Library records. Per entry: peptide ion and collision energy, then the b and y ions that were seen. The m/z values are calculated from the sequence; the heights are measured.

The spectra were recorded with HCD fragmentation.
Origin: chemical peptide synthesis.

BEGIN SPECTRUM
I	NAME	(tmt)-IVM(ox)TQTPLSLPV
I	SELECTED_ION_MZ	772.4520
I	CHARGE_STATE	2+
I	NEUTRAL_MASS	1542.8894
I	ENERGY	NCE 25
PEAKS
MZ=215.14, i=100, label=y2
MZ=328.22, i=6, label=y3
MZ=625.39, i=5, label=y6
MZ=818.46, i=10, label=b5
MZ=919.51, i=58, label=b6
MZ=1129.65, i=6, label=b8
MZ=1216.68, i=10, label=b9
MZ=1329.76, i=44, label=b10
END SPECTRUM

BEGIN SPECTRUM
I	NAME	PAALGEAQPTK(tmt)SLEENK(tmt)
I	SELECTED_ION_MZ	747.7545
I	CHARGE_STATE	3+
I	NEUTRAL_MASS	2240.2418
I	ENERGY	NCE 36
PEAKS
MZ=169.10, i=38, label=b2
MZ=240.13, i=63, label=b3
MZ=353.22, i=8, label=b4
MZ=376.28, i=17, label=y1
MZ=410.24, i=3, label=b5
MZ=490.32, i=10, label=y2
MZ=539.28, i=7, label=b6
MZ=610.32, i=5, label=b7
MZ=619.36, i=10, label=y3
MZ=647.37, i=1, label=b11(2+)
MZ=653.39, i=6, label=y7(2+)
MZ=703.92, i=5, label=y8(2+)
MZ=738.38, i=7, label=b8
MZ=748.40, i=85, label=y4
MZ=752.44, i=100, label=y9(2+)
MZ=816.47, i=15, label=y10(2+)
MZ=851.99, i=32, label=y11(2+)
MZ=861.49, i=6, label=y5
MZ=916.51, i=14, label=y12(2+)
MZ=945.02, i=62, label=y13(2+)
MZ=948.52, i=14, label=y6
MZ=1001.56, i=21, label=y14(2+)
MZ=1037.08, i=15, label=y15(2+)
MZ=1072.60, i=10, label=y16(2+)
MZ=1305.78, i=2, label=y7
MZ=1406.83, i=2, label=y8
MZ=1503.88, i=7, label=y9
END SPECTRUM

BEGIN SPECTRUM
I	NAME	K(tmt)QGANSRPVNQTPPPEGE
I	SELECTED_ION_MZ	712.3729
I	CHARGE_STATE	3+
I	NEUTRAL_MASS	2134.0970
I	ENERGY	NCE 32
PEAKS
MZ=148.06, i=3, label=y1
MZ=205.08, i=3, label=y2
MZ=272.18, i=1, label=b3(2+)
MZ=431.18, i=8, label=y4
MZ=486.28, i=7, label=b7(2+)
MZ=528.23, i=39, label=y5
MZ=584.34, i=6, label=b9(2+)
MZ=625.28, i=71, label=y6
MZ=641.36, i=9, label=b10(2+)
MZ=705.39, i=28, label=b11(2+)
MZ=726.33, i=2, label=y7
MZ=755.92, i=100, label=b12(2+)
MZ=804.44, i=5, label=b13(2+)
MZ=815.46, i=2, label=b6
MZ=852.97, i=3, label=b14(2+)
MZ=966.02, i=5, label=b16(2+)
MZ=994.53, i=1, label=b17(2+)
END SPECTRUM

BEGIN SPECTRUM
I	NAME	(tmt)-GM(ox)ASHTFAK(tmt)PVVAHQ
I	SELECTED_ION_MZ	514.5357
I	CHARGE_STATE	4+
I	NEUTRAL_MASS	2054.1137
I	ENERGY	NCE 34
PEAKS
MZ=147.08, i=75, label=y1
MZ=284.14, i=62, label=y2
MZ=287.19, i=4, label=b1
MZ=355.17, i=24, label=y3
MZ=365.18, i=38, label=b5(2+)
MZ=415.71, i=43, label=b6(2+)
MZ=434.23, i=19, label=b2
MZ=454.24, i=8, label=y4
MZ=469.26, i=100, label=b9(3+)
MZ=488.62, i=8, label=y11(3+)
MZ=489.24, i=12, label=b7(2+)
MZ=501.61, i=6, label=b10(3+)
MZ=504.31, i=23, label=y7(2+)
MZ=505.26, i=28, label=b3
MZ=524.76, i=13, label=b8(2+)
MZ=534.63, i=60, label=b11(3+)
MZ=539.83, i=21, label=y8(2+)
MZ=567.66, i=51, label=b12(3+)
MZ=591.34, i=74, label=b13(3+)
MZ=592.30, i=49, label=b4
MZ=613.37, i=44, label=y9(2+)
MZ=650.36, i=29, label=y6
MZ=663.89, i=48, label=y10(2+)
MZ=703.39, i=28, label=b9(2+)
MZ=729.36, i=5, label=b5
MZ=850.98, i=8, label=b12(2+)
MZ=886.50, i=12, label=b13(2+)
END SPECTRUM

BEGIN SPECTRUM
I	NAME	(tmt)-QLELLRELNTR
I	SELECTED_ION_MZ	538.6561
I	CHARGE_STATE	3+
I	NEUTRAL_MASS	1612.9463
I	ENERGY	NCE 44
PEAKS
MZ=175.12, i=51, label=y1
MZ=276.17, i=9, label=y2
MZ=358.23, i=59, label=b1
MZ=390.21, i=13, label=y3
MZ=394.72, i=4, label=y6(2+)
MZ=451.26, i=3, label=y7(2+)
MZ=471.31, i=50, label=b2
MZ=491.82, i=13, label=b6(2+)
MZ=503.29, i=30, label=y4
MZ=507.81, i=30, label=y8(2+)
MZ=556.34, i=19, label=b7(2+)
MZ=600.36, i=100, label=b3
MZ=612.88, i=11, label=b8(2+)
MZ=628.87, i=10, label=y10(2+)
MZ=632.34, i=35, label=y5
MZ=669.90, i=21, label=b9(2+)
MZ=713.44, i=36, label=b4
MZ=720.42, i=13, label=b10(2+)
MZ=788.44, i=1, label=y6
MZ=826.52, i=7, label=b5
MZ=1256.73, i=2, label=y10
END SPECTRUM

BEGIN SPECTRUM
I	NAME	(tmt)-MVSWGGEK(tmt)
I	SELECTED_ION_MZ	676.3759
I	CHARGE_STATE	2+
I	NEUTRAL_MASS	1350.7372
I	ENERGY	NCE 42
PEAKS
MZ=361.21, i=100, label=b1
MZ=376.28, i=39, label=y1
MZ=460.28, i=44, label=b2
MZ=505.32, i=9, label=y2
MZ=547.31, i=40, label=b3
MZ=562.34, i=16, label=y3
MZ=619.36, i=43, label=y4
MZ=733.39, i=8, label=b4
MZ=790.41, i=9, label=b5
MZ=805.44, i=18, label=y5
MZ=847.43, i=6, label=b6
MZ=892.47, i=24, label=y6
MZ=976.48, i=5, label=b7
MZ=991.54, i=10, label=y7
END SPECTRUM

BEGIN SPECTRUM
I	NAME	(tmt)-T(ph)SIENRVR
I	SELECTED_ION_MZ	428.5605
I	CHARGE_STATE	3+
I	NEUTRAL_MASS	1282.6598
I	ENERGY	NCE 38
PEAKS
MZ=175.12, i=38, label=y1
MZ=215.65, i=2, label=y3(2+)
MZ=272.67, i=100, label=y4(2+)
MZ=274.19, i=13, label=y2
MZ=337.19, i=6, label=y5(2+)
MZ=393.73, i=6, label=y6(2+)
MZ=411.18, i=4, label=b1
MZ=430.29, i=1, label=y3
MZ=437.25, i=14, label=y7(2+)
MZ=498.22, i=2, label=b2
MZ=544.33, i=3, label=y4
MZ=611.30, i=2, label=b3
MZ=673.37, i=3, label=y5
MZ=740.34, i=2, label=b4
END SPECTRUM

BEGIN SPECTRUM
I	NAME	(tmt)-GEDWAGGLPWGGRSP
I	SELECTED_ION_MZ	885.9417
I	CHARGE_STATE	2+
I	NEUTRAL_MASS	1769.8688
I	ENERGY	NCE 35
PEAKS
MZ=116.07, i=5, label=y1
MZ=203.10, i=7, label=y2
MZ=287.19, i=8, label=b1
MZ=359.20, i=6, label=y3
MZ=416.23, i=19, label=y4
MZ=473.25, i=9, label=y5
MZ=531.26, i=100, label=b3
MZ=659.33, i=7, label=y6
MZ=717.34, i=14, label=b4
MZ=756.38, i=30, label=y7
MZ=784.89, i=23, label=b13(2+)
MZ=788.38, i=16, label=b5
MZ=828.41, i=9, label=b14(2+)
MZ=845.40, i=9, label=b6
MZ=869.46, i=5, label=y8
MZ=902.42, i=38, label=b7
MZ=926.48, i=6, label=y9
MZ=983.51, i=15, label=y10
MZ=1015.50, i=43, label=b8
MZ=1054.54, i=13, label=y11
MZ=1240.62, i=43, label=y12
MZ=1298.64, i=3, label=b10
MZ=1355.65, i=9, label=y13
MZ=1412.68, i=2, label=b12
END SPECTRUM

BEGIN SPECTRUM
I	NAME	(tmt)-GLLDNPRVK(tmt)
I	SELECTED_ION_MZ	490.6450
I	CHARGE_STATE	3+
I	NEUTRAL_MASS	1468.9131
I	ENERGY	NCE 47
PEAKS
MZ=287.19, i=61, label=b1
MZ=316.23, i=2, label=y3(2+)
MZ=364.75, i=22, label=y4(2+)
MZ=376.28, i=96, label=y1
MZ=400.28, i=100, label=b2
MZ=421.77, i=34, label=y5(2+)
MZ=475.34, i=75, label=y2
MZ=479.29, i=2, label=y6(2+)
MZ=498.30, i=6, label=b7(2+)
MZ=513.36, i=36, label=b3
MZ=535.83, i=3, label=y7(2+)
MZ=628.39, i=95, label=b4
MZ=728.50, i=2, label=y4
MZ=742.43, i=24, label=b5
MZ=839.48, i=4, label=b6
MZ=957.57, i=4, label=y6
END SPECTRUM

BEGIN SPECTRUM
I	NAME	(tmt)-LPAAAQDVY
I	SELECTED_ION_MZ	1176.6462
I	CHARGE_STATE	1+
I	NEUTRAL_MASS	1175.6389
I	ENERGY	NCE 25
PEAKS
MZ=343.25, i=100, label=b1
MZ=440.31, i=6, label=b2
MZ=511.34, i=25, label=b3
MZ=524.24, i=3, label=y4
MZ=582.38, i=34, label=b4
MZ=595.27, i=1, label=y5
MZ=653.42, i=26, label=b5
MZ=781.48, i=16, label=b6
MZ=834.40, i=28, label=y8
MZ=896.50, i=33, label=b7
MZ=995.57, i=13, label=b8
END SPECTRUM

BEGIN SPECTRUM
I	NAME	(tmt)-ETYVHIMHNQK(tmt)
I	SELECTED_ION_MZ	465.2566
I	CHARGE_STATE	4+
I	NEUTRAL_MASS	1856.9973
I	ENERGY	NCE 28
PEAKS
MZ=252.67, i=6, label=y2(2+)
MZ=309.69, i=20, label=y3(2+)
MZ=359.21, i=8, label=b1
MZ=376.28, i=100, label=y1
MZ=378.22, i=31, label=y4(2+)
MZ=379.54, i=71, label=y7(3+)
MZ=412.57, i=12, label=y8(3+)
MZ=414.22, i=16, label=b8(3+)
MZ=430.23, i=86, label=b5(2+)
MZ=443.74, i=35, label=y5(2+)
MZ=452.23, i=51, label=b9(3+)
MZ=460.26, i=53, label=b2
MZ=486.77, i=53, label=b6(2+)
MZ=494.92, i=22, label=b10(3+)
MZ=500.28, i=69, label=y6(2+)
MZ=500.60, i=4, label=y10(3+)
MZ=504.33, i=43, label=y2
MZ=552.29, i=31, label=b7(2+)
MZ=568.81, i=96, label=y7(2+)
MZ=618.38, i=29, label=y3
MZ=620.82, i=27, label=b8(2+)
MZ=623.32, i=84, label=b3
MZ=677.84, i=10, label=b9(2+)
MZ=722.39, i=57, label=b4
MZ=755.44, i=6, label=y4
MZ=859.45, i=6, label=b5
MZ=886.48, i=10, label=y5
MZ=972.54, i=4, label=b6
MZ=1103.58, i=6, label=b7
END SPECTRUM

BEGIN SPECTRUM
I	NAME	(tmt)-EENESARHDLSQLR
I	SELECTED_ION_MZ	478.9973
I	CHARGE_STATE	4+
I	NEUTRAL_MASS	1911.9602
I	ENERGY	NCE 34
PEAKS
MZ=175.12, i=36, label=y1
MZ=288.20, i=18, label=y2
MZ=359.21, i=27, label=b1
MZ=394.88, i=6, label=y10(3+)
MZ=416.26, i=30, label=y3
MZ=433.20, i=27, label=b9(3+)
MZ=434.74, i=3, label=y7(2+)
MZ=470.90, i=6, label=b10(3+)
MZ=488.26, i=48, label=b2
MZ=503.29, i=100, label=y4
MZ=512.79, i=5, label=y8(2+)
MZ=523.26, i=16, label=b7(2+)
MZ=548.30, i=38, label=y9(2+)
MZ=591.82, i=97, label=y10(2+)
MZ=602.30, i=47, label=b3
MZ=616.38, i=27, label=y5
MZ=649.30, i=56, label=b9(2+)
MZ=656.34, i=21, label=y11(2+)
MZ=713.36, i=5, label=y12(2+)
MZ=868.46, i=3, label=y7
END SPECTRUM

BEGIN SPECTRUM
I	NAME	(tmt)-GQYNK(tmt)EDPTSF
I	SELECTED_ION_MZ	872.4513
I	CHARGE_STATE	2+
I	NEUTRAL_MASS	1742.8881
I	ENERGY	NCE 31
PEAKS
MZ=415.25, i=2, label=b2
MZ=451.22, i=2, label=y4
MZ=525.31, i=1, label=b5(2+)
MZ=578.31, i=1, label=b3
MZ=589.83, i=5, label=b6(2+)
MZ=647.35, i=100, label=b7(2+)
MZ=692.36, i=2, label=b4
MZ=695.87, i=1, label=b8(2+)
MZ=746.40, i=6, label=b9(2+)
MZ=789.91, i=5, label=b10(2+)
MZ=1166.59, i=1, label=y8
MZ=1178.66, i=1, label=b6
MZ=1293.68, i=6, label=b7
MZ=1329.65, i=1, label=y9
END SPECTRUM